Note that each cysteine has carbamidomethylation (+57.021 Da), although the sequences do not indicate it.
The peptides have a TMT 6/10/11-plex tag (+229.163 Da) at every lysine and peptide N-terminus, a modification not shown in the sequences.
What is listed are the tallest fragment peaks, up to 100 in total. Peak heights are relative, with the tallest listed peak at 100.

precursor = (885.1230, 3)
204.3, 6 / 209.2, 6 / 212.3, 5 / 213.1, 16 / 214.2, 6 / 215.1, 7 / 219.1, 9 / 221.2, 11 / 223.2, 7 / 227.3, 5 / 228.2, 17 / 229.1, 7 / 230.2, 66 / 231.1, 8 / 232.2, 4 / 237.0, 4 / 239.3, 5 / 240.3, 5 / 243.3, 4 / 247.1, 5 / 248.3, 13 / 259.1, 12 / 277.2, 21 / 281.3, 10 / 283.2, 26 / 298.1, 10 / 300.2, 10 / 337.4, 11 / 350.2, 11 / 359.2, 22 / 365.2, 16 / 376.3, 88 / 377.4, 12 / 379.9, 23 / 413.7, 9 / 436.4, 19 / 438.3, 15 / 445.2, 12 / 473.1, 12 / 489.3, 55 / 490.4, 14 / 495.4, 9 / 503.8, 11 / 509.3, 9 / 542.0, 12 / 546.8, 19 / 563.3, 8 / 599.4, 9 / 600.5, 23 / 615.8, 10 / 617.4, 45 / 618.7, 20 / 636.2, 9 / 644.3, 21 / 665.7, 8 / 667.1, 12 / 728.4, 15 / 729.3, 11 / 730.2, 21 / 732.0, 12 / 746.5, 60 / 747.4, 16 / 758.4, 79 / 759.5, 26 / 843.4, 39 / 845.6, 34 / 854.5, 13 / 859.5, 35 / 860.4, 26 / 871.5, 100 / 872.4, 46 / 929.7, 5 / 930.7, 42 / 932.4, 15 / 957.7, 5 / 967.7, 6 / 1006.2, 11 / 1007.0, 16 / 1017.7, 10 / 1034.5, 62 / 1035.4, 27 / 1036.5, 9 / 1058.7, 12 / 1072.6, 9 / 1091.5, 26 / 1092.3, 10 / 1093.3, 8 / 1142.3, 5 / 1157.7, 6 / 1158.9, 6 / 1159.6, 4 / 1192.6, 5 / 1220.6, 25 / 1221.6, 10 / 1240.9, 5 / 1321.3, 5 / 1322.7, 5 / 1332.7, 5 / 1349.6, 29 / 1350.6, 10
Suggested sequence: EGGGNNLYGEEM[Oxidation]VQALEQLK
Conf.: secure
Mods: oxidation on M12 | Chemical formula: C108[13C]8H187N27[15N]2O39S | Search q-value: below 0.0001 | Observed mass: 2652.347 Da | Order not shown by the fragments: G2-N5
Interpreted peaks: 359.2 b(1), 376.3 y(1), 377.4 y(1) 13C, 445.2 a(3), 489.3 y(2), 490.4 y(2) 13C, 617.4 y(3), 644.3 b(5), 728.4 y(4)-H2O, 746.5 y(4), 747.4 y(4) 13C, 758.4 b(6), 759.5 b(6) 13C, 843.4 a(7), 859.5 y(5), 871.5 b(7), 872.4 b(7) 13C, 930.7 y(6), 1034.5 b(8), 1035.4 b(8) 13C, 1058.7 y(7), 1091.5 b(9), 1092.3 b(9) 13C, 1157.7 y(8), 1220.6 b(10), 1221.6 b(10) 13C, 1332.7 b(11)-NH3, 1349.6 b(11), 1350.6 b(11) 13C

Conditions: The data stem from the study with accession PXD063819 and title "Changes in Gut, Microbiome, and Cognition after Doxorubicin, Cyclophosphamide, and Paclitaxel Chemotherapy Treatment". organism=Mus musculus. Digestion was done with trypsin. Tandem mass spectra were obtained on Orbitrap Eclipse. Fragment tolerance: 0.5 m/z.